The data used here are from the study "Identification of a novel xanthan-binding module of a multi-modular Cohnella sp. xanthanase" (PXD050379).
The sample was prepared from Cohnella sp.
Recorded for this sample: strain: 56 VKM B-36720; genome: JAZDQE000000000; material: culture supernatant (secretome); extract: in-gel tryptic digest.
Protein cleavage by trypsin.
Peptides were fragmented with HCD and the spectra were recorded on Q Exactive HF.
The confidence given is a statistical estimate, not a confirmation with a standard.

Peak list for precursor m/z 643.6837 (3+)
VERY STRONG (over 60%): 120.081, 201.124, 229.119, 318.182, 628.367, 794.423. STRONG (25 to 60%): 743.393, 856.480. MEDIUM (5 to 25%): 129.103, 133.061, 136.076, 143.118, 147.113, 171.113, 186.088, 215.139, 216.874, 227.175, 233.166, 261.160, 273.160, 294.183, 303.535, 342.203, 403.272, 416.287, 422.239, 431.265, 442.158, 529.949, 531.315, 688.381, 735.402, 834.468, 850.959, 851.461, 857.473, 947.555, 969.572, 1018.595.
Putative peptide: DILPDNDKALVEAIGAFK (high)
Modified residues: none
Precursor mass error: +2.0 ppm
Share of listed intensity explained: 52%
Bond coverage: 10 of 17
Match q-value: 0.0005
Precursor neutral mass: 1928.029 Da
Peak labels: 120.081 is imm. F, 129.103 is y1-H2O+, 147.113 is y1+, 201.124 is a2+, 227.175 is int. IL, 229.119 is b2+, 294.183 is y2+, 342.203 is b3+, 422.239 is y4+, 442.158 is int. PDND, 529.949 is y15+++, 688.381 is y13++, 735.402 is y7+, 794.423 is y15++, 834.468 is y8+, 850.959 is y16++, 851.461 is y16++ isotope, 947.555 is y9+, 1018.595 is y10+
Apparently also in the isolation window: GLFIIDPDGVLK (2+, m/z 643.87): 171.113 is b2+, 318.182 is b3+, 416.287 is y4+, 431.265 is b4+, 531.315 is y5+, 628.367 is y6+, 743.393 is y7+, 856.480 is y8+